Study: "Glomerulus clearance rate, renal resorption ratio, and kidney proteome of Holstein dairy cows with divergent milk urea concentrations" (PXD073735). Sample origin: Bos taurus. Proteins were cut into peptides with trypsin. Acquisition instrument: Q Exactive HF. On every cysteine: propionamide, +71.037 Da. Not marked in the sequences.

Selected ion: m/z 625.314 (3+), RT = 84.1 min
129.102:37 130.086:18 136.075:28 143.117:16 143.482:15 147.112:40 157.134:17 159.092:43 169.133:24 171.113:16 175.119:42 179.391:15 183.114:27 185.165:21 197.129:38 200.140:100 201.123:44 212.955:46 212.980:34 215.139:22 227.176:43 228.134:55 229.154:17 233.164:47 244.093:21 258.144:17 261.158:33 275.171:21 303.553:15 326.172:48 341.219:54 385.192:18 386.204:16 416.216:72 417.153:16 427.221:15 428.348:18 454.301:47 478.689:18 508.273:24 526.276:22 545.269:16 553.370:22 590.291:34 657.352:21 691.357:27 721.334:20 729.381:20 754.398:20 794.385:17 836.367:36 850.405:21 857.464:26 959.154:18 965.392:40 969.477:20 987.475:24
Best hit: NILLVQDLEDMWEQK (probable)
Matched intensity: 36%; Bond coverage: 10 of 14; Protein's organism: Bos taurus; Neutral mass: 1872.920 Da
Marked peaks: 129.10 y1-H2O+ | 130.09 y1-NH3+ | 147.11 y1+ | 159.09 Imm-W | 200.14 a2+ | 228.13 b2+ | 258.14 y2-NH3+ | 275.17 y2+ | 341.22 b3+ | 386.20 y3-H2O+ | 454.30 b4+ | 553.37 b5+ | 590.29 y4+ | 721.33 y5+ | 836.37 y6+ | 965.39 y7+